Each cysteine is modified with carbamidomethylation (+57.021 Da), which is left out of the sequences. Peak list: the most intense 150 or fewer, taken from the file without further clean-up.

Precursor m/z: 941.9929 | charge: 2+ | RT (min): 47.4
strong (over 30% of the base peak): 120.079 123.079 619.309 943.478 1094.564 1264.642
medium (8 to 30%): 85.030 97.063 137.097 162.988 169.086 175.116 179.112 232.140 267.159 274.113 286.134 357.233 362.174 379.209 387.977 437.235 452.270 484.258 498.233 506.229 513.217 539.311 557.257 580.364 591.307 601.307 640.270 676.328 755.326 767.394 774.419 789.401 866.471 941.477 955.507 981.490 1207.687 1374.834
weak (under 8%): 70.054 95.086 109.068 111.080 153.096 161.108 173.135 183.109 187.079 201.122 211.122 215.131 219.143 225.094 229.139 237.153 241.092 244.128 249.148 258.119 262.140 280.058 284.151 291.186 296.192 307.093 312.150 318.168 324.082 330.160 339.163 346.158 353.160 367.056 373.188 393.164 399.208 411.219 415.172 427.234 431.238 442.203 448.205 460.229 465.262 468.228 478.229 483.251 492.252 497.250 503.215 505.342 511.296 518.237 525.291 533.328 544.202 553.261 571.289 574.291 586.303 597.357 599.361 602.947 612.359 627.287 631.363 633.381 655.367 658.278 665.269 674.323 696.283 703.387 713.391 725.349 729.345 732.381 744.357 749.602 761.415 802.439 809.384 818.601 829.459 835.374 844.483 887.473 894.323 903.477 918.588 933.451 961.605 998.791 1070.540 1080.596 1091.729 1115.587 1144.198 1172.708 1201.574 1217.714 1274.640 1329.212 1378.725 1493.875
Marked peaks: 175.116 is y_1 | 232.140 is y_2 | 379.209 is y_3 | 767.394 is y_6 | 866.471 is y_7 | 981.490 is y_8 | 1094.564 is y_9 | 506.229 is b_5 | 619.309 is b_6 | 676.328 is b_7 | 789.401 is b_8 | 703.387 is y_6-CH4SO | 373.188 is b_4-H2O | 601.307 is b_6-H2O | 478.229 is a_5 | 761.415 is a_8 | 362.174 is FVD internal | 120.079 is immonium F
Match: GSFVDLGILDVM[Oxidation]QIFGR (confidence 99%)
Mods: oxidation on M12
Monoisotopic mass: 1881.9659 Da
Share of listed intensity explained: 27%
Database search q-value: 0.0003
Protein: Activating signal cointegrator 1 complex subunit 3 (ASCC3, Q8N3C0)
Neutral mass: 1881.971 Da
Order not shown by the fragments: G1-D5, M12-I14

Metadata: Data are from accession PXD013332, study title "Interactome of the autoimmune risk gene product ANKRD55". Sampled organism(s): Homo sapiens. The sample: strain: HEK293; material: cells; genotype: overexpression of FLAG-ANKRD55 isoform 001; extract: total protein extract, FLAG immunoprecipitate; method: nanoLC-MS/MS, LTQ Orbitrap XL, DDA CID. Peptides were generated by digestion with trypsin. Tandem mass spectra were obtained by CID.